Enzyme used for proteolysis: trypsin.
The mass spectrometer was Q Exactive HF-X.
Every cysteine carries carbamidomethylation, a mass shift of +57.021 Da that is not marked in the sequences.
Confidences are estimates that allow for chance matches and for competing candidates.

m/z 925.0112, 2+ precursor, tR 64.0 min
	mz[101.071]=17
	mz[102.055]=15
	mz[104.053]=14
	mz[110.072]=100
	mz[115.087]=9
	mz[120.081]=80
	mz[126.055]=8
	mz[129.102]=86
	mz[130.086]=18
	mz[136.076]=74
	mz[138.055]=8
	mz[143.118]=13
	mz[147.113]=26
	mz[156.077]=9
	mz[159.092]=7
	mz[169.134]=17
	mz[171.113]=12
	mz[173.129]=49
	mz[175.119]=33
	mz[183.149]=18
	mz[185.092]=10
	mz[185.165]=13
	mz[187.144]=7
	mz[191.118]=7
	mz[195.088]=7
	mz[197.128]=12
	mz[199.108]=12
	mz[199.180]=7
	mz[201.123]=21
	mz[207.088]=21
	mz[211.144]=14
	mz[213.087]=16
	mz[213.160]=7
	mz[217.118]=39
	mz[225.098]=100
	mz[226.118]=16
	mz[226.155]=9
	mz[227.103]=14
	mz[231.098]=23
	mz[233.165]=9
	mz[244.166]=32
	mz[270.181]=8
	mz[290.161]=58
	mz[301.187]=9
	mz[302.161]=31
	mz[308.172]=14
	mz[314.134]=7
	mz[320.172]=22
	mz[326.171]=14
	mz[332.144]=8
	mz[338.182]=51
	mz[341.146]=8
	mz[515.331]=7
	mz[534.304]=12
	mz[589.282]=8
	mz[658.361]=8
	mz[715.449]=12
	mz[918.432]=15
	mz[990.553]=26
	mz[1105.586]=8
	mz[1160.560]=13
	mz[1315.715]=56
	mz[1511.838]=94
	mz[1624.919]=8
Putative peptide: HSIPVPLDAFYALIHR
Confidence: fairly confident
Elemental formula: C88H133N23O21
Matched intensity: 56%
Backbone bonds with an ion: 6 of 15
Neutral mass: 1848.008 Da
Identified fragments:
110.072,immonium H
120.081,immonium F
136.076,immonium Y
169.134,int(PV-CO)
173.129,int(SI-CO)
175.119,y1+
183.149,int(IP-CO)
197.128,int(PV)
201.123,int(SI)
207.088,b2-H2O+
211.144,int(IP)
225.098,b2+
320.172,b3-H2O+
326.171,int(PLD)
338.182,b3+
534.304,b5+
658.361,y11++
990.553,y8+
1105.586,y9+
1315.715,y11+
1511.838,y13+
1624.919,y14+